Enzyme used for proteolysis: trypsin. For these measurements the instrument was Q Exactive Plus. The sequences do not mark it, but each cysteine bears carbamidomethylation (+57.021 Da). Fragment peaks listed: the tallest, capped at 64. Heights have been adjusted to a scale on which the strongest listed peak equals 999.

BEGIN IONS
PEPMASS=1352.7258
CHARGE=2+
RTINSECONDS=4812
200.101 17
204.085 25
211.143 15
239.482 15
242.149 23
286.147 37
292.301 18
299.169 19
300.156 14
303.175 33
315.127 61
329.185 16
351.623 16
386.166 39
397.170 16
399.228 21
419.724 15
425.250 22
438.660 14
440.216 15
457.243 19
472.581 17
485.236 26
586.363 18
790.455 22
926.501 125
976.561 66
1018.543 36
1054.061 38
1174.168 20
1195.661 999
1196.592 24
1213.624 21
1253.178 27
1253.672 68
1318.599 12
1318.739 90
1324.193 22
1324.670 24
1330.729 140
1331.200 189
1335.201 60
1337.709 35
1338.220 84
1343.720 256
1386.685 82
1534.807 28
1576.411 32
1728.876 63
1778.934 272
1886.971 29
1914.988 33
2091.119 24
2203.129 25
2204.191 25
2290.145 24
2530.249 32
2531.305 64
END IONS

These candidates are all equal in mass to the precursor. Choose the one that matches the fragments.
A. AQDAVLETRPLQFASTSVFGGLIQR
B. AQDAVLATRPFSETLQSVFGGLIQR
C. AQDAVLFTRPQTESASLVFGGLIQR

Option B.

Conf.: 0.99
Ion assignments:
| m/z | ion |
|---|---|
| 303.18 | y2 |
| 586.36 | y5 |
| 790.46 | y7 |
| 976.56 | y9 |
| 1318.74 | y12 |
| 1534.81 | y14 |
| 1778.93 | y16 |
| 1018.54 | y18++ |
| 1054.06 | y19++ |
| 1195.66 | y22++ |
| 1253.18 | y23++ |
| 200.10 | b2 |
| 315.13 | b3 |
| 386.17 | b4 |
| 485.24 | b5 |
| 926.50 | b9 |
| 1386.69 | b13 |
| 1728.88 | b16 |
| 1914.99 | b18 |
| 286.15 | y2-NH3 |
| 399.23 | y3-NH3 |
| 1343.72 | parent-H2O++ |
| 242.15 | int LQ |
| 1253.67 | y23++ 13C |